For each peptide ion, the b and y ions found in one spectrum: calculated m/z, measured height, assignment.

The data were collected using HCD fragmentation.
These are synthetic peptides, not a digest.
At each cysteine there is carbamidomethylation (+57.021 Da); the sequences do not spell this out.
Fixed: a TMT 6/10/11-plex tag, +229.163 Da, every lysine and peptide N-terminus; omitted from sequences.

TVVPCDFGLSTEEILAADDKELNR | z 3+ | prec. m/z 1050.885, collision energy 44
529.3547 100% (b3)
430.2863 95% (b2)
331.2179 73% (b1)
901.4651 31% (b6)
888.5464 25% (y5)
1105.5549 16% (b8)
175.1190 14% (y1)
1003.5734 14% (y6)
402.2459 7% (y3)
1260.6746 7% (y9)
1373.7587 7% (y10)
444.7769 6% (y5(2+))
1189.6375 5% (y8)
289.1619 4% (y2)
786.4381 4% (b5)
1048.5334 4% (b7)
531.2885 3% (y4)
1118.6003 3% (y7)
1218.6390 3% (b9)
1486.8427 3% (y11)
502.2903 2% (y6(2+))
266.1479 1% (y4(2+))
630.8409 1% (y9(2+))
1615.8853 1% (y12)

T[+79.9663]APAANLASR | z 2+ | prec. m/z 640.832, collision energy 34
799.4421 100% (y8)
870.4792 74% (y9)
411.1842 55% (b1)
175.1190 39% (y1)
400.2247 16% (y8(2+))
482.2213 16% (b2)
835.3912 16% (b6)
631.3522 13% (y6)
560.3151 11% (y5)
650.3112 7% (b4)
702.3893 7% (y7)
262.1510 6% (y2)
333.1881 6% (y3)
721.3483 6% (b5)
948.4753 5% (b7)
446.2722 4% (y4)
1019.5125 3% (b8)

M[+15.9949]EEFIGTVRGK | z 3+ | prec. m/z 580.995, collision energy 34
553.8478 100% (y8(2+))
433.2972 81% (y2)
682.8904 75% (y10(2+))
618.3691 56% (y9(2+))
635.2908 25% (b3)
782.3592 25% (b4)
344.7370 19% (y4(2+))
376.2757 19% (y1)
377.2056 12% (b1)
423.7716 12% (y6(2+))
480.3136 12% (y7(2+))
506.2482 12% (b2)
654.8446 6% (b9(2+))
895.4433 6% (b5)
952.4647 6% (b6)